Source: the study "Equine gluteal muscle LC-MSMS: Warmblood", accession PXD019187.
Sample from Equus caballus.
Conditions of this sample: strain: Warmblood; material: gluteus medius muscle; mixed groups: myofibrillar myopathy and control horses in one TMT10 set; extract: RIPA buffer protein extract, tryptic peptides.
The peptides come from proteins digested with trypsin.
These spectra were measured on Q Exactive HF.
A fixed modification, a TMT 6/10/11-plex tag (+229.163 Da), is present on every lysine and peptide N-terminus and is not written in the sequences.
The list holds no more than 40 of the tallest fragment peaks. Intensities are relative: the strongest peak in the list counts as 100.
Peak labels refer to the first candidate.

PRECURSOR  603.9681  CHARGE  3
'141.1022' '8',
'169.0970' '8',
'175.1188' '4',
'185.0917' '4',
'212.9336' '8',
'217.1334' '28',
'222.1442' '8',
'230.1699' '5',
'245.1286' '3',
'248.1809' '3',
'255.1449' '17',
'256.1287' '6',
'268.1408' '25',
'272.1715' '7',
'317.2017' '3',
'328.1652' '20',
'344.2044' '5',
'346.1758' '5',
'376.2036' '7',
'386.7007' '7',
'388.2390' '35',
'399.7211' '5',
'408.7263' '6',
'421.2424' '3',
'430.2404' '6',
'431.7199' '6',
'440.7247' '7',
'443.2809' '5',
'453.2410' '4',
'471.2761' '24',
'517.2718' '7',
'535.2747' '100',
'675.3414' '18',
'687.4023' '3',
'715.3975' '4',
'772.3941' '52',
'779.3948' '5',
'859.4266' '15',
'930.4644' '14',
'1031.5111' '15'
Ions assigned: 175.1188 y1, 272.1715 y2, 430.2404 y4, 517.2718 y5, 675.3414 y7, 772.3941 y8, 386.7007 y8^2+, 859.4266 y9, 930.4644 y10, 1031.5111 y11, 317.2017 b1, 388.2390 b2, 535.2747 b3, 779.3948 b5, 255.1449 y2-17, 471.2761 b3-64, 715.3975 b5-64, 141.1022 int. PA-28, 169.0970 int. PA, 185.0917 int. SP, 217.1334 int. PF-28, 245.1286 int. PF, 256.1287 int. ASP, 328.1652 int. PFT-18, 346.1758 int. PFT, 230.1699 intact tag
Best hit: SAM[Oxidation]PFTASPASSSAPR, probability 99%
Modifications: oxidation on M3; Elemental formula: C74[13C]4H125N20[15N]O26S; Mass error: -5.8 ppm; Matched intensity: 81%; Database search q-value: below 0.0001; From protein: PDZ and LIM domain 1 (PDLIM1, A0A9L0S3Z5); Residues: 97-112; Taxon: Equus caballus; Precursor neutral mass: 1808.882 Da; Residues the ladder does not order: P4-F5, A10-S11, S13-A14